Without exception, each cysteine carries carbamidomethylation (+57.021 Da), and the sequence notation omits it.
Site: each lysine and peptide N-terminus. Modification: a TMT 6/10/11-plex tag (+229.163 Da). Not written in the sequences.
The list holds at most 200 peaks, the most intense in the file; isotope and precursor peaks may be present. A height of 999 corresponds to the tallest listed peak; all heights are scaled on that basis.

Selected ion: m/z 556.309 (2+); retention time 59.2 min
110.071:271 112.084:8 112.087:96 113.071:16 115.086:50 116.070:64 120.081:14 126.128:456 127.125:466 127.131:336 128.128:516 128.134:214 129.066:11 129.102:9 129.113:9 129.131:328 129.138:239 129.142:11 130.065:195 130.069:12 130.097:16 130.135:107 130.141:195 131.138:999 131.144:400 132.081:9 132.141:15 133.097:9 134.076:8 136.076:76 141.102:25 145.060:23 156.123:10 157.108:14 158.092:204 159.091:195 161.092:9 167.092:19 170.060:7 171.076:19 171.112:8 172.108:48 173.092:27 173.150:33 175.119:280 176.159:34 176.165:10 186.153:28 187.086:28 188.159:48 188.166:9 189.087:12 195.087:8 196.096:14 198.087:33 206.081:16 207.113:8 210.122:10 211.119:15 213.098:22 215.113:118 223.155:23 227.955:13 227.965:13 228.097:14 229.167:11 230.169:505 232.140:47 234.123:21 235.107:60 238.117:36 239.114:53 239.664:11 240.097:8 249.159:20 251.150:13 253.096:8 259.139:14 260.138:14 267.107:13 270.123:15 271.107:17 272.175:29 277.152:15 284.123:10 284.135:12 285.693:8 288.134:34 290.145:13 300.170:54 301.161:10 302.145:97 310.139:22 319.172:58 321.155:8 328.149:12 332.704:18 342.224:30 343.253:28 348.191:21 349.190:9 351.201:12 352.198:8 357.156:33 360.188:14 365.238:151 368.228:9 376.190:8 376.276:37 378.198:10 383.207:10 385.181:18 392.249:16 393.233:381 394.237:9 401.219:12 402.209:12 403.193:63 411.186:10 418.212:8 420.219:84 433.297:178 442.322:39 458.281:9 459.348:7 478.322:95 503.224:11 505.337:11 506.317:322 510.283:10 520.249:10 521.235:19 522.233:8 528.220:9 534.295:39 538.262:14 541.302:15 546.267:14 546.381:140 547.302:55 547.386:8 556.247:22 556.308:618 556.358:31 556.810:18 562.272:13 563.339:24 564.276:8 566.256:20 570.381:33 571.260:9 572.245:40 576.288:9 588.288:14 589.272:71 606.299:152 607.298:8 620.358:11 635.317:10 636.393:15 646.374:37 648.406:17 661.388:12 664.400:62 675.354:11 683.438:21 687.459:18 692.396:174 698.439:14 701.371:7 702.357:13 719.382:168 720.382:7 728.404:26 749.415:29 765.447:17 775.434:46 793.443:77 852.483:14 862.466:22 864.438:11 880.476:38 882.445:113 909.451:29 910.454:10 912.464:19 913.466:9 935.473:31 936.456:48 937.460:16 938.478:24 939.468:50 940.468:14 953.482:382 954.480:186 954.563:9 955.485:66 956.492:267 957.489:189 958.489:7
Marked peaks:
| m/z | ion |
|---|---|
| 175.119 | y1 +R |
| 232.140 | y2 +G |
| 319.172 | y3 +S |
| 420.219 | y4 +T |
| 606.299 | y5 +W |
| 719.382 | y6 +I |
| 393.233 | b1 +Y |
| 506.317 | b2 +I |
| 692.396 | b3 +W |
| 793.443 | b4 +T |
| 880.476 | b5 +S |
| 157.108 | y1-H2O |
| 158.092 | y1-NH3 |
| 215.113 | y2-NH3 |
| 301.161 | y3-H2O |
| 302.145 | y3-NH3 |
| 402.209 | y4-H2O |
| 403.193 | y4-NH3 |
| 588.288 | y5-H2O |
| 589.272 | y5-NH3 |
| 701.371 | y6-H2O |
| 702.357 | y6-NH3 |
| 775.434 | b4-H2O |
| 862.466 | b5-H2O |
| 365.238 | a1 |
| 478.322 | a2 |
| 664.400 | a3 |
| 765.447 | a4 |
| 852.483 | a5 |
| 547.302 | parent-H2O++ |
| 556.308 | parent++ |
| 145.060 | int(SG) |
| 161.092 | int(TS-CO) |
| 171.076 | int(TS-H2O) |
| 189.087 | int(TS) |
| 260.138 | int(WT-CO) |
| 270.123 | int(WT-H2O) |
| 272.175 | int(IW-CO) |
| 288.134 | int(WT) |
| 300.170 | int(IW) |
| 383.207 | int(IWT-H2O) |
| 401.219 | int(IWT) |
| 112.087 | Imm-R-NH3 |
| 129.113 | Imm-R |
| 136.076 | Imm-Y |
| 159.091 | Imm-W |
| 230.169 | tag ion |
| 126.128 | tag reporter |
| 127.125 | tag reporter |
| 127.131 | tag reporter |
| 128.128 | tag reporter |
| 128.134 | tag reporter |
| 129.131 | tag reporter |
| 129.138 | tag reporter |
| 129.142 | tag reporter |
| 130.135 | tag reporter |
| 130.141 | tag reporter |
| 131.138 | tag reporter |
| 131.144 | tag reporter |
| 132.141 | tag reporter 13C |
| 394.237 | b1 13C |
| 556.810 | parent++ 13C |
| 607.298 | y5 13C |
| 720.382 | y6 13C |
Top candidate: YIWTSGR (confidence 99%)
Modifications: only the fixed ones | Chemical formula: C49[13C]4H79N12[15N]O13 | Monoisotopic mass: 1110.6025 Da | Backbone bonds with an ion: 6 of 6 | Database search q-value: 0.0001 | Order not shown by the fragments: none

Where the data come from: organism=Drosophila melanogaster. The proteins were cleaved with trypsin. The spectra come from Orbitrap Fusion, and fragmentation was by HCD.